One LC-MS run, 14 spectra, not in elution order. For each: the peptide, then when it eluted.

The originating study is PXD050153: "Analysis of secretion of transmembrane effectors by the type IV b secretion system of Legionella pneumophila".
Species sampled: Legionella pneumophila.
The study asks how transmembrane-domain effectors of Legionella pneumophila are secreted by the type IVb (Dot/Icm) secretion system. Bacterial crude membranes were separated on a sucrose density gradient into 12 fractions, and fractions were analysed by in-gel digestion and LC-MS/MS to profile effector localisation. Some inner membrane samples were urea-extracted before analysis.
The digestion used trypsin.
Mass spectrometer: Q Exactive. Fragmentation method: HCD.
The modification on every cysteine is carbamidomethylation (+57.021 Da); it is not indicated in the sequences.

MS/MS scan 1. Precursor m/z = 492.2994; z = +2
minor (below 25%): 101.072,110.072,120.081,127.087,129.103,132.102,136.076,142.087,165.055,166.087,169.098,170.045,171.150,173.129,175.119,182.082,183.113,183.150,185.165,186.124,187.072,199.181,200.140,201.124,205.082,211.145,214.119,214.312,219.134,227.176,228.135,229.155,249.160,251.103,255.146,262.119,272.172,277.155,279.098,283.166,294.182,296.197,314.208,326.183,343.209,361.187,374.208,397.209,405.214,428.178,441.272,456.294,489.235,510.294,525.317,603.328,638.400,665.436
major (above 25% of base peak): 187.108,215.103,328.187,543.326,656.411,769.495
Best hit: DVLISIAPR
Probability correct: 0.99
Annotation:
  175.119 y1 +R
  272.172 y2 +P
  343.209 y3 +A
  456.294 y4 +I
  543.326 y5 +S
  656.411 y6 +I
  769.495 y7 +L
  215.103 b2 +DV
  328.187 b3 +L
  441.272 b4 +I
  255.146 y2-17
  326.183 y3-17
  525.317 y5-18
  638.400 y6-18
  510.294 b5-18
  187.108 a2
  169.098 internal AP
  173.129 internal IS-28
  183.113 internal IS-18
  199.181 internal LI-28
  201.124 internal IS
  227.176 internal LI
  296.197 internal LIS-18
  314.208 internal LIS
RT: 32.0 min

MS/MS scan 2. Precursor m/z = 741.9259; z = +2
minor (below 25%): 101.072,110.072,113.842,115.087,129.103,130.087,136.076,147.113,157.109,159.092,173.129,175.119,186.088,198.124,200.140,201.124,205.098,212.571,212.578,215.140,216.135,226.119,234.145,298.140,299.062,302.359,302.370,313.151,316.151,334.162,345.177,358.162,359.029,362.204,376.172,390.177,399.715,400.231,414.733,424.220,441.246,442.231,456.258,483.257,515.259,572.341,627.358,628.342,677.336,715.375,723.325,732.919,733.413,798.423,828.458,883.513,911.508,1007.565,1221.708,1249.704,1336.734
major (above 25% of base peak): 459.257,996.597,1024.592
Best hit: RITQQGNLLPQSK
Probability correct: 0.99
Annotation:
  147.113 y1 +K
  234.145 y2 +S
  362.204 y3 +Q
  459.257 y4 +P
  572.341 y5 +L
  627.358 b5
  798.423 b7 +GN
  399.715 b7^2
  911.508 b8 +L
  456.258 b8^2
  1024.592 b9 +L
  1249.704 b11 +PQ
  1336.734 b12 +S
  129.103 y1-18
  130.087 y1-17
  216.135 y2-18
  345.177 y3-17
  441.246 y4-18
  442.231 y4-17
  1007.565 b9-17
  883.513 a8
  996.597 a9
  1221.708 a11
  732.919 prec-18^2
  733.413 prec-17^2
  186.088 internal QG
  198.124 internal PQ-28
  215.140 internal IT
  226.119 internal PQ
  313.151 internal PQS
  101.072 imm(Q)
RT: 16.0 min

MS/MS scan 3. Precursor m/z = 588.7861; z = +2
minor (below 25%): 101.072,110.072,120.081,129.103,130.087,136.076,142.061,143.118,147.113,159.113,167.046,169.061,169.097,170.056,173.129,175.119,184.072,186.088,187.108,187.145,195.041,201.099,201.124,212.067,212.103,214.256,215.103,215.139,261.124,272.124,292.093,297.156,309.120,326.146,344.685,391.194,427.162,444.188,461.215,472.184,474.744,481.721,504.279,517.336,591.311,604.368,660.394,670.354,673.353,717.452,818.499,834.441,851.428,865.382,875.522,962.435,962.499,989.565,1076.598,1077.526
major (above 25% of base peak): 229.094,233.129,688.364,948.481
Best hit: NNPYPSLSER
Probability correct: 0.99
Annotation:
  175.119 y1 +R
  391.194 y3 +SE
  504.279 y4 +L
  591.311 y5 +S
  688.364 y6 +P
  344.685 y6^2
  851.428 y7 +Y
  948.481 y8 +P
  474.744 y8^2
  229.094 b2 +NN
  326.146 b3 +P
  670.354 y6-18
  212.067 b2-17
  309.120 b3-17
  472.184 b4-17
  201.099 a2
  173.129 internal SL-28
  201.124 internal SL
  212.103 internal NP
  233.129 internal PY-28
  261.124 internal PY
  136.076 imm(Y)
Probable second peptide in the scan: VSNGTLSGTIVK, charge 2, m/z 588.34; its peaks: y1 147.113, b2 187.108, y5 517.336, y6 604.368, y7 717.452, y8 818.499, y9 875.522, y10 989.565, y11 1076.598
RT: 18.7 min

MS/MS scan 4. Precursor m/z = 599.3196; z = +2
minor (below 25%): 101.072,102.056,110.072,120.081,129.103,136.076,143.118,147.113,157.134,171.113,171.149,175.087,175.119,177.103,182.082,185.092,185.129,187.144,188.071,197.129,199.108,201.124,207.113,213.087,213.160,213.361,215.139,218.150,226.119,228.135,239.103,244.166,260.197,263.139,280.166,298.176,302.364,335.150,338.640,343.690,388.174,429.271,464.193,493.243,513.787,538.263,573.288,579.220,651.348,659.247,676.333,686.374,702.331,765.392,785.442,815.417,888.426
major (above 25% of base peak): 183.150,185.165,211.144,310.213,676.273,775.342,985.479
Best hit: IVPIVPDECR
Probability correct: 0.99
Annotation:
  175.119 y1 +R
  335.150 y2 +C
  464.193 y3 +E
  579.220 y4 +D
  676.273 y5 +P
  338.640 y5^2
  775.342 y6 +V
  388.174 y6^2
  888.426 y7 +I
  985.479 y8 +P
  493.243 y8^2
  213.160 b2 +IV
  310.213 b3 +P
  659.247 y5-17
  185.165 a2
  183.150 internal PI-28
  185.092 internal PD-28
  197.129 internal VP
  211.144 internal PI
  213.087 internal PD
  102.056 imm(E)
RT: 25.1 min

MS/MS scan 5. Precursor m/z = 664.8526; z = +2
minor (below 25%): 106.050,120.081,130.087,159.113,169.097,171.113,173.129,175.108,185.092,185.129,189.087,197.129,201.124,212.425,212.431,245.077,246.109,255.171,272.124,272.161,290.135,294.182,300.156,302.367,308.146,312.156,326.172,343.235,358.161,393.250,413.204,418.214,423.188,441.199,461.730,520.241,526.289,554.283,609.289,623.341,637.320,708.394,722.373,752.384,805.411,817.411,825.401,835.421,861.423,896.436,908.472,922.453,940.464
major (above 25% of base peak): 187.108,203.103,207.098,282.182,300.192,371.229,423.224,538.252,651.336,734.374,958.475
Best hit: VSIAPPVEDITTS
Probability correct: 0.99
Annotation:
  106.050 y1 +S
  207.098 y2 +T
  308.146 y3 +T
  861.423 y8
  958.475 y9 +P
  187.108 b2 +VS
  300.192 b3 +I
  371.229 b4 +A
  908.472 b9
  189.087 y2-18
  290.135 y3-18
  940.464 y9-18
  169.097 b2-18
  282.182 b3-18
  159.113 a2
  343.235 a4
  173.129 internal SI-28
  175.108 internal TT-28
  185.092 internal TT-18
  185.129 internal IA
  197.129 internal PV
  201.124 internal SI
  203.103 internal TT
  245.077 internal ED
  272.161 internal SIA
  294.182 internal PPV
  326.172 internal PVE
  358.161 internal EDI
  423.224 internal PPVE
  441.199 internal PVED
  538.252 internal PPVED
  554.283 internal PVEDI
  651.336 internal PPVEDI
RT: 35.3 min

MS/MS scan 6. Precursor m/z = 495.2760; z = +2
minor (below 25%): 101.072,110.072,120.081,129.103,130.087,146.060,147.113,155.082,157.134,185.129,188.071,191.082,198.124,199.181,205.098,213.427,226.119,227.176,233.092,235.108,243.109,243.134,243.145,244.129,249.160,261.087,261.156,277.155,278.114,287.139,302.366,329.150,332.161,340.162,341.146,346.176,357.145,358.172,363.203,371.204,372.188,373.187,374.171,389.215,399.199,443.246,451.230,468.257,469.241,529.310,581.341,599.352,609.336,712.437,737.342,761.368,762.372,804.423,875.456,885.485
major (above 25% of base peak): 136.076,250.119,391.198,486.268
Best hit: NYLIPQNK
Probability correct: 0.99
Annotation:
  147.113 y1 +K
  261.156 y2 +N
  389.215 y3 +Q
  486.268 y4 +P
  599.352 y5 +I
  712.437 y6 +L
  278.114 b2 +NY
  391.198 b3 +L
  129.103 y1-18
  130.087 y1-17
  243.145 y2-18
  244.129 y2-17
  371.204 y3-18
  372.188 y3-17
  468.257 y4-18
  469.241 y4-17
  261.087 b2-17
  373.187 b3-18
  374.171 b3-17
  250.119 a2
  363.203 a3
  198.124 internal PQ-28
  199.181 internal LI-28
  226.119 internal PQ
  227.176 internal LI
  243.109 internal QN
  249.160 internal YL-28
  277.155 internal YL
  340.162 internal PQN
  101.072 imm(Q)
  136.076 imm(Y)
RT: 19.1 min

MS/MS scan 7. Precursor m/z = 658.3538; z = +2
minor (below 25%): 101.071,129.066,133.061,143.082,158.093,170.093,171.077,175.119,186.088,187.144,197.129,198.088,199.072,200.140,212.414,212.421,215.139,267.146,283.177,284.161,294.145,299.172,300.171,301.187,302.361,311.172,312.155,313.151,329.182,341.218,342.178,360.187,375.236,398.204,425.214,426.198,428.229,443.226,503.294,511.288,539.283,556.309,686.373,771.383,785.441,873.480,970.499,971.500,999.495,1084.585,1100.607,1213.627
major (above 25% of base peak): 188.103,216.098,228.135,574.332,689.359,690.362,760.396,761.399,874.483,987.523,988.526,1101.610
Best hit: NTLNLADAQSIR
Probability correct: 0.99
Annotation:
  175.119 y1 +R
  375.236 y3 +SI
  503.294 y4 +Q
  574.332 y5 +A
  689.359 y6 +D
  760.396 y7 +A
  873.480 y8 +L
  987.523 y9 +N
  1100.607 y10 +L
  216.098 b2 +NT
  329.182 b3 +L
  443.226 b4 +N
  556.309 b5 +L
  158.093 y1-17
  970.499 y9-17
  198.088 b2-18
  199.072 b2-17
  311.172 b3-18
  312.155 b3-17
  425.214 b4-18
  426.198 b4-17
  539.283 b5-17
  188.103 a2
  301.187 a3
  187.144 internal TL-28
  197.129 internal TL-18
  200.140 internal LN-28
  215.139 internal TL
  228.135 internal LN
  299.172 internal NLA
  341.218 internal LNL
  101.071 imm(Q)
RT: 25.9 min

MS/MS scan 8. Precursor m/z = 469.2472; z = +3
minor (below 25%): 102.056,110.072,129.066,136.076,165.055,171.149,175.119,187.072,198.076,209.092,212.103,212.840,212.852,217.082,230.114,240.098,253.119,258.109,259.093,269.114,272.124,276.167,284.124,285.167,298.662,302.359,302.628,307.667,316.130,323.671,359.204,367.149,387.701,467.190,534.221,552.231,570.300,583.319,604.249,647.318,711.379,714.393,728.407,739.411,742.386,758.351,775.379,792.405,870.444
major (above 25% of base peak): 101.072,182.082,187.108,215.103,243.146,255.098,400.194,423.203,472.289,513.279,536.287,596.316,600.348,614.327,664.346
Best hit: RQDITQQIM(+15.99)TR
Probability correct: 0.99
Annotation:
  175.119 y1 +R
  276.167 y2 +T
  423.203 y3 +M(+15.99)
  212.103 y3^2
  536.287 y4 +I
  664.346 y5 +Q
  792.405 y6 +Q
  285.167 b2 +RQ
  400.194 b3 +D
  513.279 b4 +I
  614.327 b5 +T
  307.667 b5^2
  742.386 b6 +Q
  870.444 b7 +Q
  359.204 y3-64
  472.289 y4-64
  600.348 y5-64
  647.318 y5-17
  323.671 y5-18^2
  728.407 y6-64
  775.379 y6-17
  387.701 y6-18^2
  596.316 b5-18
  298.662 b5-18^2
  714.393 a6
  230.114 internal TQ
  101.072 imm(Q)
RT: 14.2 min

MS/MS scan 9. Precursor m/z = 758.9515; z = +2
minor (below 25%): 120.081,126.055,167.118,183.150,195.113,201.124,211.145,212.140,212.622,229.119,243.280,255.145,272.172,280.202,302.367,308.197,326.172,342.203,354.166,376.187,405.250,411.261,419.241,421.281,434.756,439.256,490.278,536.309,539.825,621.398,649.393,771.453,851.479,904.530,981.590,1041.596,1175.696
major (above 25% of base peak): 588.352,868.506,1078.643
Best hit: IDIPPLPPALAFPR
Probability correct: 0.99
Annotation:
  272.172 y2 +PR
  419.241 y3 +F
  490.278 y4 +A
  771.453 y7 +PAL
  868.506 y8 +P
  434.756 y8^2
  981.590 y9 +L
  1078.643 y10 +P
  539.825 y10^2
  1175.696 y11 +P
  588.352 y11^2
  229.119 b2 +ID
  342.203 b3 +I
  439.256 b4 +P
  536.309 b5 +P
  649.393 b6 +L
  255.145 y2-17
  851.479 y8-17
  201.124 a2
  411.261 a4
  621.398 a6
  167.118 internal PP-28
  183.150 internal IP-28
  195.113 internal PP
  211.145 internal IP
  308.197 internal IPP
  326.172 internal DIP
  405.250 internal PPLP
  421.281 internal IPPL
  120.081 imm(F)
RT: 49.8 min

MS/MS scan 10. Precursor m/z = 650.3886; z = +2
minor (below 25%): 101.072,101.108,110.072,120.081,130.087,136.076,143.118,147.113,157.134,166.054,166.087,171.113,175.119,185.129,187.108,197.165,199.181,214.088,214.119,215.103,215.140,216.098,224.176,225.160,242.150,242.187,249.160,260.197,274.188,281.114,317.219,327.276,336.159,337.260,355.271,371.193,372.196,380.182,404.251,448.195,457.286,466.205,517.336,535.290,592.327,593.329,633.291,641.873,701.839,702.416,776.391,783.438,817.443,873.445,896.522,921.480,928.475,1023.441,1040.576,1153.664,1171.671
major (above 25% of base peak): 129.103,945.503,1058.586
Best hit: KIIQDNAISGLK
Probability correct: 0.99
Annotation:
  147.113 y1 +K
  260.197 y2 +L
  317.219 y3 +G
  404.251 y4 +S
  517.336 y5 +I
  702.416 y7 +NA
  817.443 y8 +D
  945.503 y9 +Q
  1058.586 y10 +I
  1171.671 y11 +I
  242.187 b2 +KI
  355.271 b3 +I
  783.438 b7
  896.522 b8 +I
  1040.576 b10 +SG
  1153.664 b11 +L
  129.103 y1-18
  130.087 y1-17
  928.475 y9-17
  224.176 b2-18
  225.160 b2-17
  337.260 b3-18
  101.108 a1
  327.276 a3
  641.873 prec-17^2
  143.118 internal GL-28
  157.134 internal AI-28
  171.113 internal GL
  185.129 internal AI
  242.150 internal IQ
  101.072 imm(Q)
RT: 20.1 min

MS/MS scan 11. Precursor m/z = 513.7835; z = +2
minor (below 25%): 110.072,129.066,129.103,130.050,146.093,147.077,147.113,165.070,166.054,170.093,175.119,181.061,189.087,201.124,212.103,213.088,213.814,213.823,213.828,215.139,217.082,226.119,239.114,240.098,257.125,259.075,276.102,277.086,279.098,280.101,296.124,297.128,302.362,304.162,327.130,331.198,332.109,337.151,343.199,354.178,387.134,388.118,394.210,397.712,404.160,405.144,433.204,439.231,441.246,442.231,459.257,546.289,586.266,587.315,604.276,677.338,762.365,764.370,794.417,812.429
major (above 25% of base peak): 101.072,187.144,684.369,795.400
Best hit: TIQPQQPSK
Probability correct: 0.99
Annotation:
  147.113 y1 +K
  331.198 y3 +PS
  459.257 y4 +Q
  587.315 y5 +Q
  684.369 y6 +P
  812.429 y7 +Q
  215.139 b2 +TI
  343.199 b3 +Q
  129.103 y1-18
  441.246 y4-18
  442.231 y4-17
  794.417 y7-18
  795.400 y7-17
  397.712 y7-18^2
  187.144 a2
  226.119 internal QP
  257.125 internal QQ
  354.178 internal QPQ
  101.072 imm(Q)
RT: 9.2 min

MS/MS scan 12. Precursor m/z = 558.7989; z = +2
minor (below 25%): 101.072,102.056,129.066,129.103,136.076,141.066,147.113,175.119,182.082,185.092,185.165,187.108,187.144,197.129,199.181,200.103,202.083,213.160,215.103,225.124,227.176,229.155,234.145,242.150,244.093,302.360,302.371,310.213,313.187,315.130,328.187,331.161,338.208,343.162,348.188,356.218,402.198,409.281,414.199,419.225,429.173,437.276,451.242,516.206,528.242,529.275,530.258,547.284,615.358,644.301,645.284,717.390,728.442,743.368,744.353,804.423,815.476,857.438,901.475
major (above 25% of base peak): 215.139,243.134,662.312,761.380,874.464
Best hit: ELLVDQANSK
Probability correct: 0.99
Annotation:
  147.113 y1 +K
  234.145 y2 +S
  348.188 y3 +N
  419.225 y4 +A
  547.284 y5 +Q
  662.312 y6 +D
  761.380 y7 +V
  874.464 y8 +L
  243.134 b2 +EL
  356.218 b3 +L
  129.103 y1-18
  331.161 y3-17
  402.198 y4-17
  529.275 y5-18
  530.258 y5-17
  644.301 y6-18
  645.284 y6-17
  743.368 y7-18
  744.353 y7-17
  857.438 y8-17
  225.124 b2-18
  338.208 b3-18
  437.276 b4-18
  102.056 a1
  215.139 a2
  185.165 internal LV-28
  187.108 internal VD-28
  199.181 internal LL-28
  200.103 internal QA
  202.083 internal NS
  213.160 internal LV
  215.103 internal VD
  227.176 internal LL
  244.093 internal DQ
  315.130 internal DQA
  328.187 internal LVD
  343.162 internal VDQ
  414.199 internal VDQA
  429.173 internal DQAN
  101.072 imm(Q)
RT: 17.5 min

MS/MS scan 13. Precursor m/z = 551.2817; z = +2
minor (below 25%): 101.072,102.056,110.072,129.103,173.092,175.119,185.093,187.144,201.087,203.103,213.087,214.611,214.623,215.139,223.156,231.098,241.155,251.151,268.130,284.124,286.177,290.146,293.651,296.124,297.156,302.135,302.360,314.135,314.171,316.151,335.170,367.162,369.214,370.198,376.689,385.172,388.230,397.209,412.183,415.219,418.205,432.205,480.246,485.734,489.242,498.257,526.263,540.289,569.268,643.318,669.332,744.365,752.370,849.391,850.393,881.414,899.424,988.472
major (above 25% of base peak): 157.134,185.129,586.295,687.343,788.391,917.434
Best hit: LAETTPAQDR
Probability correct: 0.99
Annotation:
  175.119 y1 +R
  290.146 y2 +D
  418.205 y3 +Q
  489.242 y4 +A
  586.295 y5 +P
  293.651 y5^2
  687.343 y6 +T
  788.391 y7 +T
  917.434 y8 +E
  988.472 y9 +A
  185.129 b2 +LA
  314.171 b3 +E
  415.219 b4 +T
  569.268 y5-17
  669.332 y6-18
  335.170 y6-18^2
  899.424 y8-18
  485.734 y9-18^2
  397.209 b4-18
  498.257 b5-18
  157.134 a2
  286.177 a3
  173.092 internal AE-28
  185.093 internal TT-18
  201.087 internal AE
  203.103 internal TT
  213.087 internal ET-18
  231.098 internal ET
  284.124 internal AET-18
  297.156 internal PAQ
  302.135 internal AET
  412.183 internal PAQD
  101.072 imm(Q)
  102.056 imm(E)
RT: 10.0 min

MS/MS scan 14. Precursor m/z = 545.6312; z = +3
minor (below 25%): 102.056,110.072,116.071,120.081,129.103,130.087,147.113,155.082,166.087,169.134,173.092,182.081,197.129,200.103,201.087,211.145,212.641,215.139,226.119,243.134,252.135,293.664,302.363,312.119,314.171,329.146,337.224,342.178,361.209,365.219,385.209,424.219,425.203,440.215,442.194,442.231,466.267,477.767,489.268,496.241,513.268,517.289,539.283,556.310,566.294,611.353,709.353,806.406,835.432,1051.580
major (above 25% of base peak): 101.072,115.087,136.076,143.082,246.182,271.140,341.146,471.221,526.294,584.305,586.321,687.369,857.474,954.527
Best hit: AAQAELPPGITPQDVK
Probability correct: 0.99
Annotation:
  147.113 y1 +K
  246.182 y2 +V
  361.209 y3 +D
  489.268 y4 +Q
  586.321 y5 +P
  293.664 y5^2
  687.369 y6 +T
  857.474 y8 +GI
  954.527 y9 +P
  477.767 y9^2
  1051.580 y10 +P
  526.294 y10^2
  143.082 b2 +AA
  271.140 b3 +Q
  342.178 b4 +A
  471.221 b5 +E
  584.305 b6 +L
  835.432 b9 +PPG
  129.103 y1-18
  130.087 y1-17
  517.289 y10-18^2
  566.294 b6-18
  115.087 a2
  556.310 a6
  155.082 internal PG
  173.092 internal AE-28
  197.129 internal IT-18
  200.103 internal AQ
  201.087 internal AE
  211.145 internal LP
  215.139 internal IT
  226.119 internal PQ
  243.134 internal EL
  252.135 internal PPG
  314.171 internal AEL
  329.146 internal QAE
  341.146 internal PQD
  365.219 internal LPPG
  440.215 internal PQDV
  442.194 internal TPQD
  442.231 internal QAEL
  466.267 internal PPGIT
  101.072 imm(Q)
  102.056 imm(E)
RT: 27.7 min